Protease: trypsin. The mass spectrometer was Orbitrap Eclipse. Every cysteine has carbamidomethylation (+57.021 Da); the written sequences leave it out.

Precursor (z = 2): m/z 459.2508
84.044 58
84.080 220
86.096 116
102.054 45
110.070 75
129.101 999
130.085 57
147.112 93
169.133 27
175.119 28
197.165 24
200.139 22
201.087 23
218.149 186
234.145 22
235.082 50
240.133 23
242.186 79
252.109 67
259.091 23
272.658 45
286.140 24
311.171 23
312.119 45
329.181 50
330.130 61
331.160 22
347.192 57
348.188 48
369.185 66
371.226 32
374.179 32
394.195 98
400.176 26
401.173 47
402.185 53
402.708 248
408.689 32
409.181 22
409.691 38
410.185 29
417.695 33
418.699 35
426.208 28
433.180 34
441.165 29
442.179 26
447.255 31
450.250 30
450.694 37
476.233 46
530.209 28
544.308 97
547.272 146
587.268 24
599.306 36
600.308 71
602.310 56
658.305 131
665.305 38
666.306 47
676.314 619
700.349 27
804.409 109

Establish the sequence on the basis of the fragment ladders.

Precursor (2+) at m/z 459.2508: neutral mass 916.487 Da.

We read the y series from the C-terminus, starting from water plus a proton (19.018):
y1 147.112: +128.094 = K
y2 218.149: +71.037 = A
y3 347.192: +129.043 = E
y4 476.233: +129.041 = E
y5 547.272: +71.039 = A
y6 676.314: +129.042 = E
y7 804.409: +128.095 = K
Remaining mass between the last y ion and MH+: 113.09 = L/I

The b ladder begins at 1.007 (a proton) and is read from the N-terminus:
b2 242.186: +241.179 = perhaps K + L/I (order unknown)
b3 371.226: +129.040 = E
b ion 700.349: +329.123 = a gap of unknown composition
Subtracting water and the last b ion from MH+: 199.13 = perhaps A + K (order unknown)

The assignment is LKEAEEAK, and calculation gives its mass as 916.487 Da. Note that the steps do not separate L from I.

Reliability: 99%
Matched peaks: E-18 immonium 84.044 | K-17 immonium 84.080 | L/I immonium 86.096 | E immonium 102.054 | y(1)-18 129.101 | y(1)-17 130.085 | y(1) 147.112 | y(2)-18 200.139 | internal-EA 201.087 | y(2) 218.149 | b(2) 242.186 | internal-EE 259.091 | internal-EAE-18 312.119 | y(3)-18 329.181 | internal-EAE 330.130 | y(3) 347.192 | b(3) 371.226 | y(7)-17^2 394.195 | y(7)^2 402.708 | y(4) 476.233 | y(5) 547.272 | y(6)-18 658.305 | y(6) 676.314 | b(6) 700.349 | y(7) 804.409